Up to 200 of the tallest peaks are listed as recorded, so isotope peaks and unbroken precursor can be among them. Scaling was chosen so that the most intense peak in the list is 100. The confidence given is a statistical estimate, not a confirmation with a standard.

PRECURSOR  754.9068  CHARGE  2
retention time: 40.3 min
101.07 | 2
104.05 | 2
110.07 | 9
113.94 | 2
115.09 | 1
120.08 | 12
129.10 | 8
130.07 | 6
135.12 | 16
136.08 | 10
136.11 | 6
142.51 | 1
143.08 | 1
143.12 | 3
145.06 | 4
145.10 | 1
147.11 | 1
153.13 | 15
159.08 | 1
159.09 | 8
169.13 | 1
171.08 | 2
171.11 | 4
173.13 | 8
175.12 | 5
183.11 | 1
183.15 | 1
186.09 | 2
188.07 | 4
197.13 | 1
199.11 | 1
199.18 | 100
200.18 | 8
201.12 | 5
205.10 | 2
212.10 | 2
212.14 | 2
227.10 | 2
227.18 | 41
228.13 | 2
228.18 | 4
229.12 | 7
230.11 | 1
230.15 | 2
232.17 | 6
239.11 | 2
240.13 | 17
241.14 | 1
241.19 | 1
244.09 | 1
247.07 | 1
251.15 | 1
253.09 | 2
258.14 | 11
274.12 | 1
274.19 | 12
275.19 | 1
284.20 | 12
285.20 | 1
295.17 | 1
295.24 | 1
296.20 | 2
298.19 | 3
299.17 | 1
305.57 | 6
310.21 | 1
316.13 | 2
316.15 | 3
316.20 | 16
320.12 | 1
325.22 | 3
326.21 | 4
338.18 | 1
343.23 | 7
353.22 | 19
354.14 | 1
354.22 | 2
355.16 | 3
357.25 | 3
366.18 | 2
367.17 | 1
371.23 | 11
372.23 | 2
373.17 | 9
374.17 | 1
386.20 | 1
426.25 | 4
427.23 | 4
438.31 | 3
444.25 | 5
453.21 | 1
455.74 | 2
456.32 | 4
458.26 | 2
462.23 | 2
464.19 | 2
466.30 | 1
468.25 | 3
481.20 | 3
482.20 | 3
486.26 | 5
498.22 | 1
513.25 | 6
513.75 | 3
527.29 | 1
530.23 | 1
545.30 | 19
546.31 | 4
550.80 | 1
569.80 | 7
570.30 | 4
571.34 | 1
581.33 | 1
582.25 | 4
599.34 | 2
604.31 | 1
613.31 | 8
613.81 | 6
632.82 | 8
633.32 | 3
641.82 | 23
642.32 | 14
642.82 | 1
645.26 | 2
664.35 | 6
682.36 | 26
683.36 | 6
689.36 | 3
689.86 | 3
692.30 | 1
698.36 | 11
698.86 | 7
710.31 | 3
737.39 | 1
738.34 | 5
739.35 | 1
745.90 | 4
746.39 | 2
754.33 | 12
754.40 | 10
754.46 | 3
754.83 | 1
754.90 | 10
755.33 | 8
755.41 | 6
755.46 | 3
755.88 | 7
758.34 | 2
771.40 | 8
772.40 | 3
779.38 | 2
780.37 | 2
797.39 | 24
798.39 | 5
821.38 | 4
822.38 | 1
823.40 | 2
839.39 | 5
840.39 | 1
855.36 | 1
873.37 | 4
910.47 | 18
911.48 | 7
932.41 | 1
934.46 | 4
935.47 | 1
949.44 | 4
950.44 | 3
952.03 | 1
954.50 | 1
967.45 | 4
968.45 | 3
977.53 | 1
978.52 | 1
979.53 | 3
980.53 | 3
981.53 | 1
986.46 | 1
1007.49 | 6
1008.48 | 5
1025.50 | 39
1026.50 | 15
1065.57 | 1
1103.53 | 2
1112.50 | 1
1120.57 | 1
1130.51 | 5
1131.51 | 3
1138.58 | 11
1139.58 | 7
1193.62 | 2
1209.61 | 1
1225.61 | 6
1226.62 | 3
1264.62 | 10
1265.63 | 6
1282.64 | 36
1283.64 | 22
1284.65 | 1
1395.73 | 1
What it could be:
1. LLGSIDIDHTQYK[Label:13C(6)] | 0.99
PTMs: a heavy SILAC label on K13 | Chemical formula: C61[13C]6H107N17O22 | Calculated mass: 1507.7978 Da | Precursor mass error: +0.8 ppm | Bond coverage: 12 of 12 | Stretches of unproven order: none
Peak identities: 101.07 immonium Q, 110.07 immonium H, 135.12 y1-H2O, 136.08 immonium Y, 136.11 y1-NH3, 143.12 int(LG-CO), 145.06 int(GS), 153.13 y1, 171.11 int(LG), 173.13 int(SI-CO), 183.11 int(SI-H2O), 199.18 a2, 200.18 a2 isotope, 201.12 int(SI), 212.10 int(TQ-H2O), 227.18 b2, 228.18 b2 isotope, 229.12 int(ID), 230.11 int(TQ), 239.11 int(HT), 240.13 int(LGS-H2O), 241.14 int(LGS-H2O) isotope, 253.09 int(DH), 258.14 int(LGS), 284.20 b3, 285.20 b3 isotope, 298.19 y2-H2O, 299.17 y2-NH3, 316.15 int(SID), 316.20 y2, 343.23 a4, 353.22 b4-H2O, 354.14 int(DHT), 354.22 b4-H2O isotope, 366.18 int(IDH), 367.17 int(HTQ), 371.23 b4, 372.23 b4 isotope, 373.17 int(GSID), 374.17 int(GSID) isotope, 426.25 y3-H2O, 427.23 y3-NH3, 444.25 y3, 455.74 y7 2+, 466.30 b5-H2O, 481.20 int(DIDH), 482.20 int(DHTQ), 513.25 y8 2+, 513.75 y8 2+ isotope, 527.29 y4-H2O, 530.23 int(HTQY), 545.30 y4, 546.31 y4 isotope, 569.80 y9 2+, 570.30 y9 2+ isotope, 571.34 a6, 581.33 b6-H2O, 599.34 b6, 604.31 y10-H2O 2+, 613.31 y10 2+, 613.81 y10 2+ isotope, 632.82 y11-H2O 2+, 633.32 y11-H2O 2+ isotope, 641.82 y11 2+, 642.32 y11 2+ isotope, 642.82 y11 2+ 2nd isotope, 664.35 y5-H2O, 682.36 y5, 683.36 y5 isotope, 689.36 y12-H2O 2+, 689.86 y12-H2O 2+ isotope, 698.36 y12 2+, 698.86 y12 2+ isotope, 745.90 parent-H2O 2+, 746.39 parent-H2O 2+ isotope, 754.90 parent 2+, 755.41 parent 2+ isotope, 779.38 y6-H2O, 780.37 y6-NH3, 797.39 y6, 798.39 y6 isotope, 910.47 y7, 911.48 y7 isotope, 1007.49 y8-H2O, 1008.48 y8-H2O isotope, 1025.50 y8, 1026.50 y8 isotope, 1120.57 y9-H2O, 1138.58 y9, 1139.58 y9 isotope, 1193.62 b11, 1225.61 y10, 1226.62 y10 isotope, 1264.62 y11-H2O, 1265.63 y11-H2O isotope, 1282.64 y11, 1283.64 y11 isotope, 1284.65 y11 2nd isotope, 1395.73 y12

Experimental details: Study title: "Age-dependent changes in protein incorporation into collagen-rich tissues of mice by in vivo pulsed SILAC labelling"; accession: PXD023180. The origin of the sample is Mus musculus. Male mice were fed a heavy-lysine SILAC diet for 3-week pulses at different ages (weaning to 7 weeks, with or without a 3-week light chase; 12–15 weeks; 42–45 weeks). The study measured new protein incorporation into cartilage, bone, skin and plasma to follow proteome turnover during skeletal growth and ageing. Experimental condition: treatment: pulsed SILAC heavy lysine diet. The peptides come from proteins digested with trypsin. Fragmentation method: HCD.